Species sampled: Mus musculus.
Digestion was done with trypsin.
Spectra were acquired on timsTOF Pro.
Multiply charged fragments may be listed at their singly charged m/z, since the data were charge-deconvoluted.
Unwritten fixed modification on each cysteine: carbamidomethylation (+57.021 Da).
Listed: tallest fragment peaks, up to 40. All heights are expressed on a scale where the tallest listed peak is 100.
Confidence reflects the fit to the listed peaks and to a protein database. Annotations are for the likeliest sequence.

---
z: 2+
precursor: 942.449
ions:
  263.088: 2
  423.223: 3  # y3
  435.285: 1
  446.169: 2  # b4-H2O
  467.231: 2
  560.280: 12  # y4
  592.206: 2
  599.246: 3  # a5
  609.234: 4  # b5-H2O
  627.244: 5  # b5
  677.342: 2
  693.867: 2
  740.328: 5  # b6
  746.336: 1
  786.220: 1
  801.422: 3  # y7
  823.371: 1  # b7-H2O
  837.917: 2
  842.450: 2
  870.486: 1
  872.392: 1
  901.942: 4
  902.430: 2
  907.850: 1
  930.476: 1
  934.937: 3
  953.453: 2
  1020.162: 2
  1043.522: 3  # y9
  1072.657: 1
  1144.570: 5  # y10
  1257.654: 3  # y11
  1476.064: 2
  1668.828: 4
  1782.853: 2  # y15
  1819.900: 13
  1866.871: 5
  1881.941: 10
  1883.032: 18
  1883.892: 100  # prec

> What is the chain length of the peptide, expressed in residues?
Peptide length = 16 residues.

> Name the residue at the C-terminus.
K (lysine).

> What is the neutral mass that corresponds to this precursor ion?
The expression (m/z − 1.00728) × 2 evaluates to 1882.883 Da.

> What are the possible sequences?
{"TNM(+15.99)TYITNQAAVHFEK": "99%"}

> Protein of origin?
Stress-induced-phosphoprotein 1 (Stip1, Q60864), residues 257 to 272.

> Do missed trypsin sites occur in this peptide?
None were missed.